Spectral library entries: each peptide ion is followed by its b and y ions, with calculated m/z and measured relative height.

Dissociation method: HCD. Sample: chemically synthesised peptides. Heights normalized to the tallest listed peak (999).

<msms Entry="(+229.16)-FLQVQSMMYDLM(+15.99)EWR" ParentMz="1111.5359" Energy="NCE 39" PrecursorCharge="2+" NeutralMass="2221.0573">
<masses>175.119 361.198 377.239 490.241 490.323 618.381 717.450 750.360 845.508 932.540 1063.581 1194.621 1357.685 1472.712</masses>
<heights>310 679 999 80 549 749 230 50 150 100 70 50 10 40</heights>
<annotation>"y1" "y2" "b1" "y3" "b2" "b3" "b4" "y5" "b5" "b6" "b7" "b8" "b9" "b10"</annotation>
</msms>

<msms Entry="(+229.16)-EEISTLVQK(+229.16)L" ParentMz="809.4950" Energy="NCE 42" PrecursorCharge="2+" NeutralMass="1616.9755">
<masses>359.213 488.255 489.360 601.339 617.418 688.371 716.487 743.948 789.419 829.571 902.503 930.619 1001.572 1017.651 1129.630 1130.735 1259.777</masses>
<heights>619 999 340 310 320 250 200 50 360 80 280 60 190 120 80 40 30</heights>
<annotation>"b1" "b2" "y2" "b3" "y3" "b4" "y4" "b9^2+" "b5" "y5" "b6" "y6" "b7" "y7" "b8" "y8" "y9"</annotation>
</msms>

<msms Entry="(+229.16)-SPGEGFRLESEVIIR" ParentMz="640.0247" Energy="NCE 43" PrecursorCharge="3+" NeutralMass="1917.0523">
<masses>175.119 288.203 317.202 401.287 471.276 480.759 500.355 537.301 557.833 600.319 601.822 629.398 645.338 657.341 659.878 709.859 716.430 752.910 759.393 801.436 804.409 815.936 845.473 872.478 958.557 1418.711</masses>
<heights>999 140 490 80 150 90 190 10 20 200 100 40 80 220 140 529 220 30 170 110 50 50 160 30 130 10</heights>
<annotation>"y1" "y2" "b1" "y3" "b3" "b7^2+" "y4" "b8^2+" "y9^2+" "b4" "b9^2+" "y5" "b10^2+" "b5" "y11^2+" "b11^2+" "y6" "y13^2+" "b12^2+" "y14^2+" "b6" "b13^2+" "y7" "b14^2+" "y8" "b11"</annotation>
</msms>

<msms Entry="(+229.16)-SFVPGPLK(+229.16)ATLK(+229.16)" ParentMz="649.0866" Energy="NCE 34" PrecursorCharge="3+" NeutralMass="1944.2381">
<masses>317.202 376.276 464.271 489.360 509.855 563.339 590.407 614.923 642.908 661.445 678.426 691.960 717.413 728.950 741.495 785.492 815.029 1018.703 1382.914</masses>
<heights>90 90 230 50 60 460 80 130 170 120 90 999 50 50 90 50 40 10 20</heights>
<annotation>"b1" "y1" "b2" "y2" "y5^2+" "b3" "y3" "y7^2+" "b8^2+" "y4" "b9^2+" "y9^2+" "b5" "b10^2+" "y10^2+" "b11^2+" "y11^2+" "y5" "y9"</annotation>
</msms>

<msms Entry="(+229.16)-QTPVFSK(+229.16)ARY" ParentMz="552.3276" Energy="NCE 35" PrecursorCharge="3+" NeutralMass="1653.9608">
<masses>120.081 182.081 358.229 409.219 427.258 459.276 500.793 598.853 623.882 649.377 655.398 659.400 802.466 853.509 1000.578 1196.699 1297.747</masses>
<heights>410 140 539 70 50 999 80 649 340 559 659 300 170 80 150 160 50</heights>
<annotation>"F immonium" "y1" "b1" "y3" "y5^2+" "b2" "y6^2+" "y8^2+" "b7^2+" "y9^2+" "b4" "b8^2+" "b5" "y5" "y6" "y8" "y9"</annotation>
</msms>

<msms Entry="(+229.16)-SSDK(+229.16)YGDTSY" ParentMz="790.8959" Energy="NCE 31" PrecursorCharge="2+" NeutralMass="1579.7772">
<masses>317.202 404.234 519.261 520.295 548.806 606.319 656.843 700.359 876.519 1062.531 1177.557 1211.631 1264.589</masses>
<heights>40 20 250 70 40 999 150 140 20 240 20 20 40</heights>
<annotation>"b1" "b2" "b3" "b5^2+" "b6^2+" "b7^2+" "b8^2+" "b9^2+" "b4" "y7" "y8" "b7" "y9"</annotation>
</msms>

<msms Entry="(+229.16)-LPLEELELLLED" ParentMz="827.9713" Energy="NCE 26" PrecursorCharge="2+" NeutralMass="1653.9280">
<masses>263.087 343.254 376.171 489.255 602.340 682.434 811.476 924.560 1053.603 1166.687 1279.771 1392.855</masses>
<heights>176 59 235 59 59 59 264 147 999 911 646 147</heights>
<annotation>"y2" "b1" "y3" "y4" "y5" "b4" "b5" "b6" "b7" "b8" "b9" "b10"</annotation>
</msms>

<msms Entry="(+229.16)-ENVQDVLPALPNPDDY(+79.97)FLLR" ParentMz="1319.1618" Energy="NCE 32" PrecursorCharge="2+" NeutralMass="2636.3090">
<masses>175.119 359.213 401.287 473.256 572.324 700.383 791.385 815.410 906.412 914.478 1027.562 1118.492 1195.652 1308.736 1329.588 1442.672 1513.709 1519.832 1610.761 1822.914</masses>
<heights>190 100 40 130 130 150 220 759 180 549 999 190 210 250 380 90 140 50 400 40</heights>
<annotation>"y1" "b1" "y3" "b2" "b3" "b4" "y5" "b5" "y6" "b6" "b7" "y8" "b9" "b10" "y10" "y11" "y12" "b12" "y13" "y15"</annotation>
</msms>